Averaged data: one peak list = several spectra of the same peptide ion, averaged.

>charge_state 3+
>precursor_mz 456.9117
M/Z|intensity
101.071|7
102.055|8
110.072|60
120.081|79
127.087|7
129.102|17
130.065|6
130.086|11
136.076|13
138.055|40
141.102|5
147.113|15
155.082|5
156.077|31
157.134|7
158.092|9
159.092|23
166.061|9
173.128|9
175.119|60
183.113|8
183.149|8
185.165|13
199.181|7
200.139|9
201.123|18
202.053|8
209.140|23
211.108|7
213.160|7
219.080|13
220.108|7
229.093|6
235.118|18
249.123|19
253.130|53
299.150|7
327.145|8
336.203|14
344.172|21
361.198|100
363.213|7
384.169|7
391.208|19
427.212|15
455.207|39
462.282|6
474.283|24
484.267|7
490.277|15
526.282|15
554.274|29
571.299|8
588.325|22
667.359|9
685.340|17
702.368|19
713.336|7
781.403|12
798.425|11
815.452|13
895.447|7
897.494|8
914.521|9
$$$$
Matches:
1) AM[Oxidation]VHVLNNIWR: 99%
Modifications: oxidation on M2 | Chemical formula: C61H97N19O15S | Calculated mass: 1367.7132 Da | Bond coverage: 8 of 10 | From protein: 2-isopropylmalate synthase (leuA, P09151) | Protein's organism: Escherichia coli
Annotated peaks: 175.119 -> y1, 361.198 -> y2, 474.283 -> y3, 588.325 -> y4, 702.368 -> y5, 815.452 -> y6, 914.521 -> y7, 219.080 -> b2, 455.207 -> b4, 554.274 -> b5, 667.359 -> b6, 781.403 -> b7, 391.208 -> b7++, 895.447 -> b8, 158.092 -> y1-NH3, 344.172 -> y2-NH3, 571.299 -> y4-NH3, 685.340 -> y5-NH3, 798.425 -> y6-NH3, 897.494 -> y7-NH3, 155.082 -> b2-CH4SO, 490.277 -> b5-CH4SO, 427.212 -> a4, 526.282 -> a5, 185.165 -> int(VL-CO), 213.160 -> int(VL), 229.093 -> int(NN), 336.203 -> int(VHV), 384.169 -> int(M[Oxidation]VH), 110.072 -> immonium H, 159.092 -> immonium W

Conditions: organism=Escherichia coli. The fragments were produced by HCD.